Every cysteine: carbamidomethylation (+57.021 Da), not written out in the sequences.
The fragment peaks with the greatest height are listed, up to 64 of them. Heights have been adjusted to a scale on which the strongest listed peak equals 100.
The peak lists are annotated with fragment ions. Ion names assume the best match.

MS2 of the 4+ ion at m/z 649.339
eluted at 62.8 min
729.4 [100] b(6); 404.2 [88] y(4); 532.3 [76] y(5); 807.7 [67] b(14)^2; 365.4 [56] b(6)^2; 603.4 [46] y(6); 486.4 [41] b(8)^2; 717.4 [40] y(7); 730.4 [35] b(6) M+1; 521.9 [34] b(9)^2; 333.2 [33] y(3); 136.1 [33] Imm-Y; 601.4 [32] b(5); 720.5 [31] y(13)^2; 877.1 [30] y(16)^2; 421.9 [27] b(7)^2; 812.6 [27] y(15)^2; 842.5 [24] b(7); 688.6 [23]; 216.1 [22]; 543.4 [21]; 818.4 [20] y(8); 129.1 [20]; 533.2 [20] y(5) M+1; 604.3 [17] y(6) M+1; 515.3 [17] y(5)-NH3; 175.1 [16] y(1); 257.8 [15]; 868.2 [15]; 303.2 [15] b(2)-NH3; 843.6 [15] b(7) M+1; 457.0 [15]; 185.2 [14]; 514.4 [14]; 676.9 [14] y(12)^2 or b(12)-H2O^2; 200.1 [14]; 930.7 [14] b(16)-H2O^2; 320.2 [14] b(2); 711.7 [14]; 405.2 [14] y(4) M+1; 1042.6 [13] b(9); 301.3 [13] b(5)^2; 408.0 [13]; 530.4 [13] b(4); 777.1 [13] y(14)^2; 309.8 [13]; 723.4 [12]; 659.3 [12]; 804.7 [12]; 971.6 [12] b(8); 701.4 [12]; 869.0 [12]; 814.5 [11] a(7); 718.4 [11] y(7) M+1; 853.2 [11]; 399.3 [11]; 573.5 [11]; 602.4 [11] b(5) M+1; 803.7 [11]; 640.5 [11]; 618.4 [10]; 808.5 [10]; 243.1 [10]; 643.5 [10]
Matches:
  YRPLAQIEAISKQDYTNAQASAR (99%)
Elemental formula: C112H180N34O37
Calculated mass: 2593.3249 Da
Matched intensity: 75%
Order not shown by the fragments: Y1-R2, P3-L4, S11-D14, S21-A22

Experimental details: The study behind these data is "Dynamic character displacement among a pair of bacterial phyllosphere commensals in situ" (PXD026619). Species in the dataset: Rhizobium sp. Leaf68 and Sphingomonas sp. Leaf257. Digestion enzyme: trypsin. Precursors were fragmented using HCD; instrument: Orbitrap Fusion. Fragment m/z values are accurate only to about 0.5.